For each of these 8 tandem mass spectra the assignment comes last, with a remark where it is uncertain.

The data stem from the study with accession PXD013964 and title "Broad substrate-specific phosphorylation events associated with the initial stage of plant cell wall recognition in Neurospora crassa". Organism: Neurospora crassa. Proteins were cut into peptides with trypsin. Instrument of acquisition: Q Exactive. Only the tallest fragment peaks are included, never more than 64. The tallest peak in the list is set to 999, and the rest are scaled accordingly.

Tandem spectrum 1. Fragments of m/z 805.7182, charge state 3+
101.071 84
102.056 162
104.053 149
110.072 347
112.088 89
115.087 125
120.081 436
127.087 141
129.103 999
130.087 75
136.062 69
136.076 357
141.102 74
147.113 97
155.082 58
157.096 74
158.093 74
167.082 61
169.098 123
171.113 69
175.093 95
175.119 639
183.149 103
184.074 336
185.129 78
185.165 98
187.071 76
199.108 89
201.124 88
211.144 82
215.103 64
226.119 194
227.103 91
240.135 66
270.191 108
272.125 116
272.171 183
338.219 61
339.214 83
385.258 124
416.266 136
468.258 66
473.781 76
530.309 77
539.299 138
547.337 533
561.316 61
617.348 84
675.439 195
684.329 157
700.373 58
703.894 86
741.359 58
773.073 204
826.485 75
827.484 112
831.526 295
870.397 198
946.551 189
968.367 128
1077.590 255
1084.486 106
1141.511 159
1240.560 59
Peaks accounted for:
* 175.12 = y(1)
* 547.34 = y(4)
* 675.44 = y(5)
* 338.22 = y(5) 2+
* 831.53 = y(7)
* 416.27 = y(7) 2+
* 946.55 = y(8)
* 473.78 = y(8) 2+
* 1077.59 = y(9)
* 539.30 = y(9) 2+
* 617.35 = y(11) 2+
* 270.19 = b(2)
* 968.37 = b(8)
* 158.09 = y(1)-NH3
* 530.31 = y(4)-NH3
* 127.09 = b(2)-NH3 2+
* 339.21 = b(3)-H3PO4
* 468.26 = b(4)-H3PO4
* 684.33 = b(6)-H3PO4
* 741.36 = b(7)-H3PO4
* 870.40 = b(8)-H3PO4
* 1084.49 = b(10)-H3PO4
* 1141.51 = b(11)-H3PO4
* 1240.56 = b(12)-H3PO4
* 773.07 = precursor-H3PO4 3+
* 129.10 = int GV-CO
* 157.10 = int GV
* 187.07 = int GE
* 215.10 = int VD
* 272.13 = int VDG
* 102.06 = imm. E
* 104.05 = imm. M
* 112.09 = imm. R-NH3
* 120.08 = imm. F
Assignment: RIS[Phospho]ETDGEVDGVMDGVKPFKR
Confidence: 85%
Other possibilities: RISET[Phospho]DGEVDGVMDGVKPFKR - 10%
Positional isomers that this scan does not fully resolve.
PTMs: phosphorylation on S3 | Protein: protein-tyrosine-phosphatase (NCU05364, Q1K8L1) | Taxon: Neurospora crassa | Neutral mass: 2414.133 Da

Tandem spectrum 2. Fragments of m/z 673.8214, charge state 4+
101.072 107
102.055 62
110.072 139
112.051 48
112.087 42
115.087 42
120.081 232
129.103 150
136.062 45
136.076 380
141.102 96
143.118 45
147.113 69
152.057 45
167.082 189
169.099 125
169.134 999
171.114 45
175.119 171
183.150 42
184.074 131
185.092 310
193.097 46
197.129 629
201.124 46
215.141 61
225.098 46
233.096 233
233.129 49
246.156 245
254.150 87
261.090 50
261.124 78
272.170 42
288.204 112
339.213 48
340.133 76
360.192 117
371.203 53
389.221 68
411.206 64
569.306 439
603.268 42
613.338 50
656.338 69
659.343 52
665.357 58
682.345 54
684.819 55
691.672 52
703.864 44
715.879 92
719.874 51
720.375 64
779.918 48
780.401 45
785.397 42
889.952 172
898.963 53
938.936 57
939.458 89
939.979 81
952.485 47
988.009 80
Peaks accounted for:
* 175.12 = y(1)
* 246.16 = y(2)
* 569.31 = y(5)
* 656.34 = y(6)
* 938.94 = y(16) 2+
* 691.67 = y(18) 3+
* 261.09 = b(2)
* 665.36 = y(12)-H3PO4 2+
* 715.88 = y(13)-H3PO4 2+
* 779.92 = y(14)-H3PO4 2+
* 889.95 = y(16)-H3PO4 2+
* 988.01 = y(18)-H3PO4 2+
* 340.13 = b(3)-H2O
* 102.06 = a(1)
* 233.10 = a(2)
* 254.15 = int PVG
* 360.19 = int PVY
* 613.34 = int PVYPVG
* 101.07 = imm. Q
* 110.07 = imm. H
* 112.09 = imm. R-NH3
* 136.08 = imm. Y
Assignment: EMPVYPVGYQTT[Phospho]SHLPRSPPEAR
Confidence: 40%
Other possibilities: EMPVYPVGYQTTS[Phospho]HLPRSPPEAR - 40%; EMPVYPVGYQT[Phospho]TSHLPRSPPEAR - 5%
Positional isomers that this scan does not fully resolve.
Protein: Uncharacterized protein (NCU02086, Q7SCR0) | Taxon: Neurospora crassa | Neutral mass: 2691.256 Da

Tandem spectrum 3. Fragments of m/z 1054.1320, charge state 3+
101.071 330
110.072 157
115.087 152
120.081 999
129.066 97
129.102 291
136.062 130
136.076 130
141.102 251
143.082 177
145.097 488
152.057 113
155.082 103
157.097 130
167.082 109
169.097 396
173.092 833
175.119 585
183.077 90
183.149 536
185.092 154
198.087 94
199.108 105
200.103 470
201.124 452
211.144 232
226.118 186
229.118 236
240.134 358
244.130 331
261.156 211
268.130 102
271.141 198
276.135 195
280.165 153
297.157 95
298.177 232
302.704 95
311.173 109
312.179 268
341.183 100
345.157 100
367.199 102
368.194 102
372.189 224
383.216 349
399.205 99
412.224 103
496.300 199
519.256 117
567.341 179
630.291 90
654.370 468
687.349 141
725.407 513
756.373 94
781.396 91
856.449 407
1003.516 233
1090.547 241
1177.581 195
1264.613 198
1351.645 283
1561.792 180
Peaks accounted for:
* 175.12 = y(1)
* 312.18 = y(2)
* 383.22 = y(3)
* 496.30 = y(4)
* 567.34 = y(5)
* 654.37 = y(6)
* 725.41 = y(7)
* 856.45 = y(8)
* 1003.52 = y(9)
* 1090.55 = y(10)
* 1177.58 = y(11)
* 1264.61 = y(12)
* 1351.65 = y(13)
* 1561.79 = y(15)
* 781.40 = y(15) 2+
* 173.09 = b(2)
* 244.13 = b(3)
* 372.19 = b(4)
* 519.26 = b(5)
* 155.08 = b(2)-H2O
* 226.12 = b(3)-H2O
* 687.35 = b(7)-H2O
* 145.10 = a(2)
* 115.09 = int AA-CO
* 143.08 = int AA
* 157.10 = int PS-CO
* 167.08 = int PS-H2O
* 183.15 = int PI-CO
* 185.09 = int PS
* 200.10 = int AQ
* 201.12 = int IS
* 211.14 = int PI
* 271.14 = int AAQ
* 276.14 = int QF
* 280.17 = int PIS-H2O
* 298.18 = int PIS
* 101.07 = imm. Q
* 110.07 = imm. H
* 120.08 = imm. F
Assignment: TAAQFSVS[Phospho]PSTFQS[Phospho]PISSSSFMASALAHR
Confidence: 45%
Other possibilities: TAAQFS[Phospho]VSPSTFQS[Phospho]PISSSSFMASALAHR - 20%; TAAQFSVSPS[Phospho]TFQS[Phospho]PISSSSFMASALAHR - 10%; TAAQFS[Phospho]VS[Phospho]PSTFQSPISSSSFMASALAHR - 5%
Positional isomers that this scan does not fully resolve.
Neutral mass: 3159.374 Da

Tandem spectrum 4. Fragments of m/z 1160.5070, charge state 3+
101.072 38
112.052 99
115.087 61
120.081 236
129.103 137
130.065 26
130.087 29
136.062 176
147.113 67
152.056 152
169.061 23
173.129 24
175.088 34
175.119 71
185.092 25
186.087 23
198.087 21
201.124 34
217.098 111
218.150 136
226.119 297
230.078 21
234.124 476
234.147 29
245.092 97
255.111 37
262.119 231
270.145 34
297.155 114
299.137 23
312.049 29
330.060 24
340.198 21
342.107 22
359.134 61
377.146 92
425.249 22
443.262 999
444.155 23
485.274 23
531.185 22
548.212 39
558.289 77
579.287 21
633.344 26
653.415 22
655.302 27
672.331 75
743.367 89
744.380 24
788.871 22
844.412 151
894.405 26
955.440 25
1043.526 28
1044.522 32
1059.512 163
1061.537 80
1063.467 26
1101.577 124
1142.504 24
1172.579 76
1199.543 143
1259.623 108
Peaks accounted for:
* 147.11 = y(1)
* 218.15 = y(2)
* 443.26 = y(4)
* 558.29 = y(5)
* 672.33 = y(6)
* 743.37 = y(7)
* 844.41 = y(8)
* 1059.51 = y(10)
* 1259.62 = y(12)
* 262.12 = b(2)
* 377.15 = b(3)
* 548.21 = b(5)
* 129.10 = y(1)-H2O
* 130.09 = y(1)-NH3
* 201.12 = y(2)-NH3
* 425.25 = y(4)-H2O
* 655.30 = y(6)-NH3
* 955.44 = y(9)-NH3
* 245.09 = b(2)-NH3
* 359.13 = b(3)-H2O
* 531.19 = b(5)-NH3
* 234.12 = a(2)
* 185.09 = int PS
* 186.09 = int GQ
* 226.12 = int PQ
* 230.08 = int DN
* 297.16 = int PQA
* 299.14 = int GPSG
* 101.07 = imm. Q
* 120.08 = imm. F
Assignment: NFDNGPSGSNEGHQNLSGQS[Phospho]ISLSQTANDPQAK
Confidence: 35%
Other possibilities: NFDNGPSGSNEGHQNLS[Phospho]GQSISLSQTANDPQAK - 30%; NFDNGPS[Phospho]GSNEGHQNLSGQSISLSQTANDPQAK - 15%; NFDNGPSGS[Phospho]NEGHQNLSGQSISLSQTANDPQAK - 10%
Positional isomers that this scan does not fully resolve.
Protein: GTP-binding protein ypt3 (NCU01523, F5H8U4) | Taxon: Neurospora crassa | Neutral mass: 3478.499 Da

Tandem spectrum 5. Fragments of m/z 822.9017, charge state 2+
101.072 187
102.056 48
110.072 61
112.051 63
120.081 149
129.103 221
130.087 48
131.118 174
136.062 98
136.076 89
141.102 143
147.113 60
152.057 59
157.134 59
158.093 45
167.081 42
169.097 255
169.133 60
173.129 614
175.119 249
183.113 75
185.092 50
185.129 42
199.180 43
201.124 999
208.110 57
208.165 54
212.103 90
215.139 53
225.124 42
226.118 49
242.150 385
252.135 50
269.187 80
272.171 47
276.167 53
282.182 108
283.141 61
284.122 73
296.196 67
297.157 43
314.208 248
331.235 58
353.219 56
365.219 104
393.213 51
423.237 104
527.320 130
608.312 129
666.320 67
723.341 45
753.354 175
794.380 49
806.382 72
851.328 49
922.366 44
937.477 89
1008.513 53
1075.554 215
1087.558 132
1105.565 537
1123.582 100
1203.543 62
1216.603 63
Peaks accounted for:
* 175.12 = y(1)
* 276.17 = y(2)
* 423.24 = y(3)
* 851.33 = y(7)
* 922.37 = y(8)
* 1203.54 = y(11)
* 201.12 = b(2)
* 314.21 = b(3)
* 158.09 = y(1)-NH3
* 666.32 = y(6)-H3PO4
* 753.35 = y(7)-H3PO4
* 937.48 = y(9)-H3PO4
* 1008.51 = y(10)-H3PO4
* 1105.57 = y(11)-H3PO4
* 183.11 = b(2)-H2O
* 296.20 = b(3)-H2O
* 173.13 = a(2)
* 141.10 = int PA-CO
* 157.13 = int AL-CO
* 169.10 = int PA
* 185.13 = int AL
* 226.12 = int QP
* 242.15 = int IQ
* 282.18 = int PAL
* 297.16 = int QPA
* 353.22 = int PALA
* 101.07 = imm. Q
* 120.08 = imm. F
Assignment: SLIQPALASS[Phospho]SSFTR
Confidence: 30%
Other possibilities: SLIQPALASSSS[Phospho]FTR - 30%; SLIQPALASSS[Phospho]SFTR - 30%; SLIQPALAS[Phospho]SSSFTR - 10%
Positional isomers that this scan does not fully resolve.
Protein: Kinase (NCU03546, Q1K5C9) | Taxon: Neurospora crassa | Neutral mass: 1643.789 Da

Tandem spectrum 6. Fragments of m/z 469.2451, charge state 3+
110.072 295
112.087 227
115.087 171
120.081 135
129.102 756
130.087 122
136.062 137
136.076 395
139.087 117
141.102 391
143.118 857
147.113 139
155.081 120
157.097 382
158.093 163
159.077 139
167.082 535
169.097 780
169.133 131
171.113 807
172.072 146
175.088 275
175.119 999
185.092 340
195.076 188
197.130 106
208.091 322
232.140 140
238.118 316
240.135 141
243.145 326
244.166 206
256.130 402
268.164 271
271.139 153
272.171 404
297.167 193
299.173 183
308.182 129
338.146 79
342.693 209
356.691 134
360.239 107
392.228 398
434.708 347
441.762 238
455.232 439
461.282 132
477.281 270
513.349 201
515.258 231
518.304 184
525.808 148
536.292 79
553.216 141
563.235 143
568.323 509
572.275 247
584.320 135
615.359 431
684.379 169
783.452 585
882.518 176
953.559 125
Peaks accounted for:
* 175.12 = y(1)
* 360.24 = y(3)
* 461.28 = y(4)
* 518.30 = y(5)
* 615.36 = y(6)
* 308.18 = y(6) 2+
* 171.11 = b(2)
* 158.09 = y(1)-NH3
* 684.38 = y(7)-H3PO4
* 342.69 = y(7)-H3PO4 2+
* 783.45 = y(8)-H3PO4
* 392.23 = y(8)-H3PO4 2+
* 882.52 = y(9)-H3PO4
* 441.76 = y(9)-H3PO4 2+
* 953.56 = y(10)-H3PO4
* 477.28 = y(10)-H3PO4 2+
* 525.81 = y(11)-H3PO4 2+
* 240.14 = b(3)-H2O
* 143.12 = a(2)
* 238.12 = int ASP-H2O
* 256.13 = int ASP
* 268.16 = int PAV
* 112.09 = imm. R-NH3
Assignment: VASPAVVS[Phospho]PGTGKR
Confidence: 99%
Other possibilities: -
PTMs: phosphorylation on S8 | Protein: Uncharacterized protein (NCU07192, Q1K5V2) | Taxon: Neurospora crassa | Neutral mass: 1404.713 Da

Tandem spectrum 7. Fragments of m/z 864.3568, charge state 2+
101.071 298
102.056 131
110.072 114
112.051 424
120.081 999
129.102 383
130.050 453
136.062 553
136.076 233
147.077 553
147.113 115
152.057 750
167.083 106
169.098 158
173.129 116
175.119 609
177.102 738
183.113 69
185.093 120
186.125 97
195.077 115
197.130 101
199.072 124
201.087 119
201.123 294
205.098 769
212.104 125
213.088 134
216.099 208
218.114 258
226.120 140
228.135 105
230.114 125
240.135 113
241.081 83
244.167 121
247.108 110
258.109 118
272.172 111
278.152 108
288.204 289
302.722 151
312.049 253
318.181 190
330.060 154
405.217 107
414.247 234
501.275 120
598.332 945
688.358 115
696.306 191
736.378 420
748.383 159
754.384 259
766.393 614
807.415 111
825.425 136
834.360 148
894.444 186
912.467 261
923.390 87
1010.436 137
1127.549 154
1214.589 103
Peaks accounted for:
* 175.12 = y(1)
* 288.20 = y(2)
* 696.31 = y(6)
* 205.10 = b(2)
* 318.18 = b(3)
* 405.22 = b(4)
* 414.25 = y(4)-H3PO4
* 501.28 = y(5)-H3PO4
* 598.33 = y(6)-H3PO4
* 923.39 = y(9)-H2O
* 1010.44 = y(10)-H3PO4
* 177.10 = a(2)
* 101.07 = imm. Q
* 120.08 = imm. F
Assignment: GFLSSQS[Phospho]ASSPSGS[Phospho]LR
Confidence: 35%
Other possibilities: GFLSSQSASS[Phospho]PSGS[Phospho]LR - 30%; GFLSSQSAS[Phospho]SPSGS[Phospho]LR - 25%
Positional isomers that this scan does not fully resolve.
Protein: Lipase/serine esterase (NCU07691, Q7S828) | Taxon: Neurospora crassa | Neutral mass: 1726.699 Da

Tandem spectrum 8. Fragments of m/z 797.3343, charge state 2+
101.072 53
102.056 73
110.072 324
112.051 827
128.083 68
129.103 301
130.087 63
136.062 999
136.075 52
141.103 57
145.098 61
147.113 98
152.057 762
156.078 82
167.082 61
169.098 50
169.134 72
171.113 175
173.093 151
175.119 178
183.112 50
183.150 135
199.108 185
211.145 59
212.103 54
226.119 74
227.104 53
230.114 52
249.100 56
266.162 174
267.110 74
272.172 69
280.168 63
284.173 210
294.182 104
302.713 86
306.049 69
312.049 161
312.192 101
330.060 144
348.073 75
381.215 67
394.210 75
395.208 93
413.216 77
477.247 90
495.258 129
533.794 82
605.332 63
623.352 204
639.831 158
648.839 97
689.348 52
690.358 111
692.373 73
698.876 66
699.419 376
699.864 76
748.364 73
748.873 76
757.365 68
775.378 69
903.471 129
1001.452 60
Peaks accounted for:
* 147.11 = y(1)
* 284.17 = y(2)
* 413.22 = y(3)
* 623.35 = y(5)
* 1001.45 = y(8)
* 199.11 = b(2)
* 312.19 = b(3)
* 129.10 = y(1)-H2O
* 130.09 = y(1)-NH3
* 266.16 = y(2)-H2O
* 395.21 = y(3)-H2O
* 692.37 = y(6)-H3PO4
* 903.47 = y(8)-H3PO4
* 294.18 = b(3)-H2O
* 381.22 = b(4)-H3PO4
* 495.26 = b(5)-H3PO4
* 171.11 = a(2)
* 477.25 = int PIEH
* 102.06 = imm. E
* 110.07 = imm. H
Assignment: TPLS[Phospho]NPNS[Phospho]PIEHK
Confidence: 90%
Other possibilities: -
PTMs: phosphorylation on S4 and phosphorylation on S8 | Protein: Universal stress protein family domain-containing protein (NCU04807, V5IKM4) | Taxon: Neurospora crassa | Neutral mass: 1592.654 Da